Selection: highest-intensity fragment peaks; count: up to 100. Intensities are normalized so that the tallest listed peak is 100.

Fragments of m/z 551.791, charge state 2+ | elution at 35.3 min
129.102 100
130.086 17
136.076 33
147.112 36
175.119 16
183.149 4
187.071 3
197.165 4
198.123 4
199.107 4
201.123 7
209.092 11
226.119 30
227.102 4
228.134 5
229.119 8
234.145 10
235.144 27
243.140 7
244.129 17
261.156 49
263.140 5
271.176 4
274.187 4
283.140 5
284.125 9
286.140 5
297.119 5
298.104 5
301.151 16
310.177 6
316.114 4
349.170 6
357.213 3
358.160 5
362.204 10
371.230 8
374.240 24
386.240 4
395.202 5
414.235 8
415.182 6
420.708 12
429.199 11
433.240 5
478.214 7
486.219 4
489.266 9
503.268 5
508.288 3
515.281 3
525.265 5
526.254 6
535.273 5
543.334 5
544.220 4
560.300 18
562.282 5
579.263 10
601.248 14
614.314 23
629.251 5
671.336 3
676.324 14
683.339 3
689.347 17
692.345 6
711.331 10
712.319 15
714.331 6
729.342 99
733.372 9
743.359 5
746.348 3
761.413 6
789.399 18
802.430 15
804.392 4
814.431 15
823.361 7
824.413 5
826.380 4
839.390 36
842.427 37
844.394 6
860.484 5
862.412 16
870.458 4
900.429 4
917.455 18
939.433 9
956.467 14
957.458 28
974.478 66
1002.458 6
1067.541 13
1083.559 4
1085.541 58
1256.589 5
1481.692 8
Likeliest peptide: KGDLEADINK - 99%
Mods: none; Bonds covered: 9 of 9; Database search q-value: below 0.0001; Precursor neutral mass: 1101.567 Da; Order not fixed by the main ion series: none
Peak annotations:
- y1-H2O, 129.102
- y1-NH3, 130.086
- y1, 147.112
- int AD, 187.071
- int DL-CO, 201.123
- int IN, 228.134
- int DL, 229.119
- y2-NH3, 244.129
- y2, 261.156
- b5-H2O++, 263.140
- b3-H2O, 283.140
- b3-NH3, 284.125
- int GDL, 286.140
- int EAD-H2O, 298.104
- b3, 301.151
- int EAD, 316.114
- y3-NH3, 357.213
- int DLE, 358.160
- y3, 374.240
- a4, 386.240
- b4, 414.235
- int GDLE, 415.182
- int DLEA, 429.199
- y4, 489.266
- b5-H2O, 525.265
- b5-NH3, 526.254
- y5, 560.300
- b6, 614.314
- y6-H2O, 671.336
- y6, 689.347
- b7-H2O, 711.331
- b7-NH3, 712.319
- b7, 729.342
- y7, 802.430
- a8, 814.431
- b8-H2O, 824.413
- b8, 842.427
- y8-NH3, 900.429
- y8, 917.455
- b9-NH3, 939.433
- b9, 956.467
- y9-NH3, 957.458
- y9, 974.478
Probably co-isolated: KLEAAIEDSK, charge 2, m/z 552.30; its peaks: y2 234.145, y3 349.170, b3 371.230, y4 478.214, y7 733.372, y8 862.412, b8 870.458

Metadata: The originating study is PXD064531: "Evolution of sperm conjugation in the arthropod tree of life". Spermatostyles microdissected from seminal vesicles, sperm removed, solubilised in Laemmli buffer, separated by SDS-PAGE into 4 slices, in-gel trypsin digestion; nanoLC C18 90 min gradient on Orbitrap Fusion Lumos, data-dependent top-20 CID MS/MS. Sample conditions: organism: Cuerna striata; material: spermatostyles (pooled from several males); extract: SDS-PAGE gel slice, in-gel tryptic digest; fraction: gel slice 2. Digestion enzyme: trypsin. Instrument = Orbitrap Fusion Lumos.